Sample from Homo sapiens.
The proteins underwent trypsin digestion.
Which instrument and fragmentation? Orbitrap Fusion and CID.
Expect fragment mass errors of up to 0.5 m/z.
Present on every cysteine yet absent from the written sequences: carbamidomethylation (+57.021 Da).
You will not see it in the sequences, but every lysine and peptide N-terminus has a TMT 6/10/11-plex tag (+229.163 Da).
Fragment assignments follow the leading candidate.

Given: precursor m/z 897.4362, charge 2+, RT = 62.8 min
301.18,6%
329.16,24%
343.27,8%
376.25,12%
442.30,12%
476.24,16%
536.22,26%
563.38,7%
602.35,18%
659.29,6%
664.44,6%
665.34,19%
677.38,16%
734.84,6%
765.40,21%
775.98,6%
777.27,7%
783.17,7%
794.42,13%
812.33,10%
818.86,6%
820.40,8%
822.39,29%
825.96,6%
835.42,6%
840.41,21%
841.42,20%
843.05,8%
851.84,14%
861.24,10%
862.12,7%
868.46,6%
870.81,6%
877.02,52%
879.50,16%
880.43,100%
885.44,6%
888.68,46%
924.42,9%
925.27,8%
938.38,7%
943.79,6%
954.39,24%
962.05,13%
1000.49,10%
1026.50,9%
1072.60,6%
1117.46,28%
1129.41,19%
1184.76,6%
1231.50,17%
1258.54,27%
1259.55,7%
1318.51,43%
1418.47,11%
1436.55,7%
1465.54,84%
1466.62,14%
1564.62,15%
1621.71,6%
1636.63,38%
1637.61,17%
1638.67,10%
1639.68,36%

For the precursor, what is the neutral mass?
In daltons, 1792.858, from (m/z − 1.00728) × 2.

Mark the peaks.
376.25 (y1); 536.22 (y2); 665.34 (y3); 794.42 (y4); 954.39 (y5); 1117.46 (y6); 1231.50 (y7); 1318.51 (y8); 1465.54 (y9); 329.16 (b1); 476.24 (b2); 563.38 (b3); 677.38 (b4); 840.41 (b5); 1000.49 (b6); 1129.41 (b7); 1258.54 (b8); 1418.47 (b9); 777.27 (y4-NH3); 659.29 (b4-H2O); 822.39 (b5-H2O); 301.18 (a1); 888.68 (precursor-H2O++); 1259.55 (b8 13C); 1466.62 (y9 13C)

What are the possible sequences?
1. VFSNYCEECK (99%)

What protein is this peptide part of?
Four and a half LIM domains protein 5 (FHL5, Q5TD97), residues 36 to 45.

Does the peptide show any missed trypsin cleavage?
None present.

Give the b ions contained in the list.
b1, b2, b3, b4, b5, b6, b7, b8 and b9.